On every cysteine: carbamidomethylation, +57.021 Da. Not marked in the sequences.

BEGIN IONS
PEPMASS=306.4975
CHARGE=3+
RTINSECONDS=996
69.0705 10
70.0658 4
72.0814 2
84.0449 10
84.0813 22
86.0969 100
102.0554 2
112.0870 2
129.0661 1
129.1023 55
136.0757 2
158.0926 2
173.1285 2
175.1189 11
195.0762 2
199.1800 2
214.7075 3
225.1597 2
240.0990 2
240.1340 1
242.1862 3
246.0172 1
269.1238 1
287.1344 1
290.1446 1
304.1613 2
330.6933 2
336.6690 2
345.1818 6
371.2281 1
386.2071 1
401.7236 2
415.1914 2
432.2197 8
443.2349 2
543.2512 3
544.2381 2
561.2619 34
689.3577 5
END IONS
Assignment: LSREQER (highly likely, 90%)
Modified residues: none; Molecular formula: C36H64N14O14; Matched intensity: 57%; Backbone bonds with an ion: 4 of 6; Measured neutral mass: 916.471 Da; Residues whose order the peaks leave open: L1-R3
Peak labels:
immonium L/I	86.10
y4	561.26
y1	175.12
immonium E-H2O	84.04
y3	432.22
y4-H2O	543.25
immonium E	102.06
immonium R-NH3	112.09
y2	304.16
a2	173.13
y4-NH3	544.24
y3-NH3	415.19
y1-NH3	158.09
y2-NH3	287.13

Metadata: The sample originates from Homo sapiens. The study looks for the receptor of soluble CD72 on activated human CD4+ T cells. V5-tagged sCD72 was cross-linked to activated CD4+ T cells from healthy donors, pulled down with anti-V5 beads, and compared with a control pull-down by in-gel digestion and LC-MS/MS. Recorded for this sample: material: activated CD4+ T cells; clinical group: healthy; extract: anti-V5 immunoprecipitation, in-gel tryptic digest. Proteolytic enzyme: trypsin. Mass spectrometer: Q Exactive HF. Fragmentation method: HCD.